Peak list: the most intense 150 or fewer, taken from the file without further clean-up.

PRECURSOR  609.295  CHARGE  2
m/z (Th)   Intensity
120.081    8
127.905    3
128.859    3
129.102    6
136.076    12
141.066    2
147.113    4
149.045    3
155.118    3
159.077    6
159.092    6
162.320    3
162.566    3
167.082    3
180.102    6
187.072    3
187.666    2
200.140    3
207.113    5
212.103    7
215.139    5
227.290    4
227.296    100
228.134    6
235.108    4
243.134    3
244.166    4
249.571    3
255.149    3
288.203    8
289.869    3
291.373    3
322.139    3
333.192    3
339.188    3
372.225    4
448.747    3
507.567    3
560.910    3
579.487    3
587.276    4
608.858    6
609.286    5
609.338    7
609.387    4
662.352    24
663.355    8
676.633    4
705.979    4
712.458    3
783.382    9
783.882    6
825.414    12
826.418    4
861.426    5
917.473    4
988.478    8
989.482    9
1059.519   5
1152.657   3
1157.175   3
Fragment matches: y1 +K (147.11) | y2 +P (244.17) | y6 (662.35) | y7 +Y (825.41) | y8 +Y (988.48) | y9 +A (1059.52) | b2 +AS (159.08) | y1-H2O (129.10) | b2-H2O (141.07) | b3-H2O (212.10) | internal SAY (322.14) | immonium F (120.08) | immonium Y (136.08) | y6 13C (663.36) | y7 13C (826.42) | y8 13C (989.48)
Sequence: ASAYYPSSFPK
How sure: 0.99
Modifications: none; Molecular formula: C58H80N12O17; Calculated mass: 1216.5764 Da; Intensity explained: 31%; Cleavages seen: 6 of 10; Protein: Transmembrane protein 119 (TMEM119, Q4V9L6); Species: Homo sapiens; Precursor neutral mass: 1216.575 Da

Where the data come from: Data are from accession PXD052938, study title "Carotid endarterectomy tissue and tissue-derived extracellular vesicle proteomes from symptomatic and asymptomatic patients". Sample organism: Homo sapiens. Carotid endarterectomy specimens from symptomatic and asymptomatic patients were dissected into the maximally diseased plaque zone and adjacent marginal zones. Extracellular vesicles were isolated from each region and profiled by label-free proteomics alongside a subset of intact tissues. The aim is to see how the plaque vesicle proteome differs by symptom status and tissue region. Proteolysis was carried out with trypsin. Instrument used: Orbitrap Exploris 480. Fragmentation used: HCD.